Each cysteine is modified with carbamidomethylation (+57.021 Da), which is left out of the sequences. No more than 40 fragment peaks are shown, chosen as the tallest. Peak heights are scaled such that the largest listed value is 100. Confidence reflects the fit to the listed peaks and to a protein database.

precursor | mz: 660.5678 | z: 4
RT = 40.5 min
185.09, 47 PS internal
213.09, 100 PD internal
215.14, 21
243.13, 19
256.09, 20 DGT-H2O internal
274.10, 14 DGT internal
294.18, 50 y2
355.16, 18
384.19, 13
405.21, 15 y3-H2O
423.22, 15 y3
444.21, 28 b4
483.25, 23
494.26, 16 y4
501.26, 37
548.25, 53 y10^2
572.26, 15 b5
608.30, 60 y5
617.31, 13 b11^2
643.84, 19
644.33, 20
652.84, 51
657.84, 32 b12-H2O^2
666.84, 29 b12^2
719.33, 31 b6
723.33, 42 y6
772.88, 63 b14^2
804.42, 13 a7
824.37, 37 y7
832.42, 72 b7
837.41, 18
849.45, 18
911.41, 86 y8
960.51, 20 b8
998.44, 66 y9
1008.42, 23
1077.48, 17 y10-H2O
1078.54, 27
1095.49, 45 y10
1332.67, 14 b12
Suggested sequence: KAEDQFLKDGTVPDPSSTDNAEFK
P(correct): 99%
Also possible: nothing close
Modified residues: none; Molecular formula: C114H175N29O43; Monoisotopic mass: 2638.2399 Da; Precursor mass error: +0.8 ppm; Share of listed intensity explained: 77%; Backbone bonds with an ion: 16 of 23; Taxon: Phaeodactylum tricornutum; Order not shown by the fragments: K1-D4, D9-T11, P13-D14, F23-K24

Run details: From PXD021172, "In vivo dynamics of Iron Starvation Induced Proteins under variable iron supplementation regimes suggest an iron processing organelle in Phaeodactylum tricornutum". Sample origin: Phaeodactylum tricornutum. Recorded for this sample: material: cells. The protease here was trypsin. Recorded on Q Exactive Plus.